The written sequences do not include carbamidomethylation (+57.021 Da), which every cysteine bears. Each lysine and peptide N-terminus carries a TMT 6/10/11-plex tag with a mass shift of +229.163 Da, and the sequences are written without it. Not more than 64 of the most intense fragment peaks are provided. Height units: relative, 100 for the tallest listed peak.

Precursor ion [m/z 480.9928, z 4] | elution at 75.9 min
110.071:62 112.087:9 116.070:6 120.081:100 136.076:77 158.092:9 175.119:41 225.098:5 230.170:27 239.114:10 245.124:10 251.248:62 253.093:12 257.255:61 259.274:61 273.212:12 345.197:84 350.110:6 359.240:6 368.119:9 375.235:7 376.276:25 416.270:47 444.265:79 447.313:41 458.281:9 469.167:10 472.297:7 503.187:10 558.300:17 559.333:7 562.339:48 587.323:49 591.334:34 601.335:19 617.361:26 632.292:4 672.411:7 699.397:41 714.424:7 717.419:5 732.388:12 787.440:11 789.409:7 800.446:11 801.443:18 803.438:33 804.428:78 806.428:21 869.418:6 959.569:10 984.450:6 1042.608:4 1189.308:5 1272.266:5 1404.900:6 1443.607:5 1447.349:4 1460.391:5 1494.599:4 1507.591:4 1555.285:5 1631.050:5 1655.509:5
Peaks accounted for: immonium F 120.081 | b1 345.197 | b2 444.265 | immonium Y 136.076 | immonium H 110.071 | y3 562.339 | a2 416.270 | y2 447.313 | y4 699.397 | b3 591.334 | cleaved tag 230.170 | y1 376.276 | DH internal 253.093 | y5 800.446 | HT internal 239.114 | DDHT internal 469.167 | DDH internal 368.119 | b6 984.450 | b5 869.418 | DH-28 internal 225.098
Candidate: DVFYDDHTHDAK (99%)
Chemical formula: C80[13C]8H127N19[15N]2O27
Precursor error: +0.1 ppm
Share of listed intensity explained: 51%
Cleavages seen: 10 of 11
From protein: Protein phosphatase 1 regulatory subunit 32 (MGAL_10B083336, A0A8B6DUH0)
Protein positions: 439-450
Species: Mytilus galloprovincialis
Residues the ladder does not order: Y4-D5

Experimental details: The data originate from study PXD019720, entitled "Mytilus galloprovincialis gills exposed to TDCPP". Sample species: Mytilus galloprovincialis. enzyme=trypsin. The experiment used LTQ Orbitrap Elite as its mass spectrometer.